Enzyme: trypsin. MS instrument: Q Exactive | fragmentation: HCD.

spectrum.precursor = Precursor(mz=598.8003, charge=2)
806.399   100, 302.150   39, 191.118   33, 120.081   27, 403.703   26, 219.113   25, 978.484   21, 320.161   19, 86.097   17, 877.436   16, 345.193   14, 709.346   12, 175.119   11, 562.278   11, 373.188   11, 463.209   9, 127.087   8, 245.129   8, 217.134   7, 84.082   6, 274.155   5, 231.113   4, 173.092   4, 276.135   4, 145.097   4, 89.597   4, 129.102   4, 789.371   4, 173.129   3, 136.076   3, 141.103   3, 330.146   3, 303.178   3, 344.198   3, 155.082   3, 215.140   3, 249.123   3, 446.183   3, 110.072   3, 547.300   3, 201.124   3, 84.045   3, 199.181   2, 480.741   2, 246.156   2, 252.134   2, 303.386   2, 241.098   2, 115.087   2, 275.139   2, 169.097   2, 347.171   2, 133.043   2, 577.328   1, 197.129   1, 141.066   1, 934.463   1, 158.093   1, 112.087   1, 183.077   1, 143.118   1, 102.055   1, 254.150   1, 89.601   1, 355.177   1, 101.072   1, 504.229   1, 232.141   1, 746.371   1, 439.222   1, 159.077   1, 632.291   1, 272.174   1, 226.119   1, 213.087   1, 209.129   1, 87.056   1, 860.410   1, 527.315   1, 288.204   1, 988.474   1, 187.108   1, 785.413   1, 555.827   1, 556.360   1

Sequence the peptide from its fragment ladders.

A precursor at m/z 598.8003 with charge 2+ means a neutral mass of 1195.586 Da.

Beginning at water plus a proton (19.018), read the y ions from the C-terminus:
y1 175.119: +156.101 = R
y2 246.156: +71.037 = A
y3 303.178: +57.022 = G
y4 463.209: +160.031 = C(+57.02)
y5 562.278: +99.069 = V
y6 709.346: +147.068 = F
y7 806.399: +97.053 = P
y8 877.436: +71.037 = A
y9 978.484: +101.048 = T
Last y -> MH+ (whole peptide): 218.11 = a gap, perhaps A + F

b ions in order from the N-terminus, measured from a proton (1.007):
b2 219.113: +218.106 = a gap, perhaps A + F
b3 320.161: +101.048 = T

Combined: (218.106 Da)TAPFVC[Carbamidomethyl]GAR. These steps give only the mass of each gap.

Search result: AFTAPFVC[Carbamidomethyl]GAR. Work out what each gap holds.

Gap 218.106 -> AF (218.106)
Calculated mass 1195.581 Da; observed 1195.586 Da.

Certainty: 0.99
Fragment matches:
806.40 → y7
302.15 → b3-H2O
191.12 → a2
120.08 → imm(F)
403.70 → y7 2+
219.11 → b2
978.48 → y9
320.16 → b3
877.44 → y8
709.35 → y6
175.12 → y1
562.28 → y5
373.19 → b4-H2O
463.21 → y4
245.13 → internal PF
217.13 → internal PF-CO
231.11 → internal FT-H2O
173.09 → internal TA
145.10 → internal TA-CO
789.37 → y7-NH3
141.10 → internal AP-CO
303.18 → y3
344.20 → internal PFV
155.08 → internal TA-H2O
249.12 → internal FT
446.18 → y4-NH3
480.74 → y9-H2O 2+
246.16 → y2
169.10 → internal AP
133.04 → imm(C(cam))
158.09 → y1-NH3
112.09 → imm(R-NH3)
355.18 → y6 2+
504.23 → internal PFVC[Carbamidomethyl]
439.22 → y8 2+
632.29 → internal PFVC[Carbamidomethyl]GA
860.41 → y8-NH3